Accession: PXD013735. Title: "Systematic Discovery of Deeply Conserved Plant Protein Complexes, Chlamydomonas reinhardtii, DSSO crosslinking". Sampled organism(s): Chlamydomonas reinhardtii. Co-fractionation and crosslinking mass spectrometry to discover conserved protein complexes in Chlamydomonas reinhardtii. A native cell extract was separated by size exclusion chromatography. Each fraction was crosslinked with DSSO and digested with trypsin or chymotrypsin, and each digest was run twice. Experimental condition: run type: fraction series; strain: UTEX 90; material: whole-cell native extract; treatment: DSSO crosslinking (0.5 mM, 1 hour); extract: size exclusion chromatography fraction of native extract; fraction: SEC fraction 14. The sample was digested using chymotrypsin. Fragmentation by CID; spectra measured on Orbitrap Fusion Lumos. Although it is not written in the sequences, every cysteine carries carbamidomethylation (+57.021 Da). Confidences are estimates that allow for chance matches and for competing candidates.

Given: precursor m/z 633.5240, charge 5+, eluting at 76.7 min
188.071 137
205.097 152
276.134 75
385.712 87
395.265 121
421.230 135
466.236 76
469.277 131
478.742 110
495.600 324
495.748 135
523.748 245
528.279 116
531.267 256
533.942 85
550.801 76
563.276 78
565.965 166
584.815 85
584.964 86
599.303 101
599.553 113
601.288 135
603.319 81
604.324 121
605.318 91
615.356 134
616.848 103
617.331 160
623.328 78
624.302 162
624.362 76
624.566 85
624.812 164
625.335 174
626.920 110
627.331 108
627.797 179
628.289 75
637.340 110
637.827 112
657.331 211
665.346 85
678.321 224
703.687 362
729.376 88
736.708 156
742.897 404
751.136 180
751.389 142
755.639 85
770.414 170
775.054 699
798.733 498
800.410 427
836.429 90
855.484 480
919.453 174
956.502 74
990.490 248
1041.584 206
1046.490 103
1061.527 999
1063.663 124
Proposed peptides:
#1 SGNNKGVLADVDQLQRITEASRTCVREF (confidence 90%)
Mods: only the fixed ones | Molecular formula: C131H219N43O46S | Calculated mass: 3162.5840 Da | Mass error: -0.1 ppm | Bonds covered: 11 of 27 | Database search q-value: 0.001
Peak annotations:
188.071 137 ?
205.097 152 ?
276.134 75 ?
385.712 87 b8++
395.265 121 ?
421.230 135 b9++
466.236 76 ?
469.277 131 ?
478.742 110 b10++
495.600 324 ?
495.748 135 ?
523.748 245 ?
528.279 116 b11++
531.267 256 ?
533.942 85 ?
550.801 76 ?
563.276 78 y9++
565.965 166 b16+++
584.815 85 ?
584.964 86 y14+++
599.303 101 ?
599.553 113 ?
601.288 135 ?
603.319 81 ?
604.324 121 ?
605.318 91 ?
615.356 134 ?
616.848 103 ?
617.331 160 ?
623.328 78 ?
624.302 162 ?
624.362 76 ?
624.566 85 ?
624.812 164 ?
625.335 174 ?
626.920 110 ?
627.331 108 ?
627.797 179 y10++
628.289 75 ?
637.340 110 b18+++
637.827 112 ?
657.331 211 b7
665.346 85 y16+++
678.321 224 y11++
703.687 362 y17+++
729.376 88 ?
736.708 156 y18+++
742.897 404 ?
751.136 180 ?
751.389 142 ?
755.639 85 ?
770.414 170 b8
775.054 699 y19+++
798.733 498 y20+++
800.410 427 ?
836.429 90 y21+++
855.484 480 ?
919.453 174 ?
956.502 74 ?
990.490 248 ?
1041.584 206 ?
1046.490 103 ?
1061.527 999 ?
1063.663 124 ?